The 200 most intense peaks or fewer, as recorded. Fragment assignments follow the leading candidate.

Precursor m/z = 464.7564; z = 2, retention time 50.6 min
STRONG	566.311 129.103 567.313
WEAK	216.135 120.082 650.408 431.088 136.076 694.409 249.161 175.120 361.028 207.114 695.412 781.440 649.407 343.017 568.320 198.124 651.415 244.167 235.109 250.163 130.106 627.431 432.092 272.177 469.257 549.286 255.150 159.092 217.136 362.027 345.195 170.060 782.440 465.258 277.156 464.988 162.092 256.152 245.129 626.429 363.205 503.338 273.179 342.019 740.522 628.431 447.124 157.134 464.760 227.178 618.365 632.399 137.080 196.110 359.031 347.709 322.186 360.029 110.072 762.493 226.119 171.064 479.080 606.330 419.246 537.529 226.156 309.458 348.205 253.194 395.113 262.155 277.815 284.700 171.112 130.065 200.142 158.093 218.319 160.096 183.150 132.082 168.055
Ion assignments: 175.120 = y1; 322.186 = y2; 469.257 = y3; 566.311 = y4; 694.409 = y5; 347.709 = y5(2+); 781.440 = y6; 235.109 = b2; 363.205 = b3; 158.093 = y1-NH3; 549.286 = y4-NH3; 345.195 = b3-H2O; 207.114 = a2; 464.760 = p(2+); 198.124 = SK-H2O internal; 216.135 = SK internal; 217.136 = PF-CO internal; 226.156 = KP internal; 245.129 = PF internal; 120.082 = immonium F; 567.313 = y4 iso1; 568.320 = y4 iso2; 695.412 = y5 iso1; 782.440 = y6 iso1
Proposed peptide: FSKPFFR
Confidence: 0.99
Also possible: none
Mods: none | Formula: C47H65N11O9 | Calculated mass: 927.4967 Da | Error: +1.7 ppm | Share of listed intensity explained: 55% | Bond coverage: 6 of 6 | Taxon: Homo sapiens | Measured neutral mass: 927.498 Da | Residues the ladder does not order: none

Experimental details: The sample derives from Homo sapiens. Fragmentation type: HCD.